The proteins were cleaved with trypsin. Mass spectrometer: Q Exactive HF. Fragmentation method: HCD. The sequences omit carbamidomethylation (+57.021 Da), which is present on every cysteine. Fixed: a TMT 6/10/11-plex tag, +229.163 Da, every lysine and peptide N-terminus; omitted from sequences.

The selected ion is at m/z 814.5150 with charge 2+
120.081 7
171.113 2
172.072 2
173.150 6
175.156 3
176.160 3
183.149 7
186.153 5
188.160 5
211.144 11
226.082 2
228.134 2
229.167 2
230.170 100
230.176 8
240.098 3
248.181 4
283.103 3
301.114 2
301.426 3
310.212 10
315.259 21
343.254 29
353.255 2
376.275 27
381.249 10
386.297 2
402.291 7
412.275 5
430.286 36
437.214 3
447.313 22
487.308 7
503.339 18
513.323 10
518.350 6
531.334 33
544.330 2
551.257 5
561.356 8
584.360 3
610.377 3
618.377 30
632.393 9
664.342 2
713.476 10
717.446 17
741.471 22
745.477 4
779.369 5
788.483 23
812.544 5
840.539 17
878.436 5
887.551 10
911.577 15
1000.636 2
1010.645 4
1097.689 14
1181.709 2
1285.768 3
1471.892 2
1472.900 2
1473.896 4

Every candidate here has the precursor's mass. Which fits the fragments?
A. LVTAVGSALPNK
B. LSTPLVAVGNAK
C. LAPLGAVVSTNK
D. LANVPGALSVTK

B
How many b and y ions match? 4 for A, 18 for B, 3 for C and 3 for D.

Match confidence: 99%
Peak assignments:
171.113 → internal VA
172.072 → internal GN
183.149 → internal PL-CO
211.144 → internal PL
228.134 → internal AVG
230.170 → cleaved tag
310.212 → internal PLV
315.259 → a1
343.254 → b1
376.275 → y1
381.249 → internal PLVA
402.291 → a2
412.275 → b2-H2O
430.286 → b2
447.313 → y2
503.339 → a3
513.323 → b3-H2O
531.334 → b3
544.330 → y3-NH3
561.356 → y3
610.377 → b4-H2O
618.377 → y4
713.476 → a5
717.446 → y5
741.471 → b5
788.483 → y6
812.544 → a6
840.539 → b6
887.551 → y7
911.577 → b7
1000.636 → y8
1010.645 → b8
1097.689 → y9
1181.709 → b10
1285.768 → y11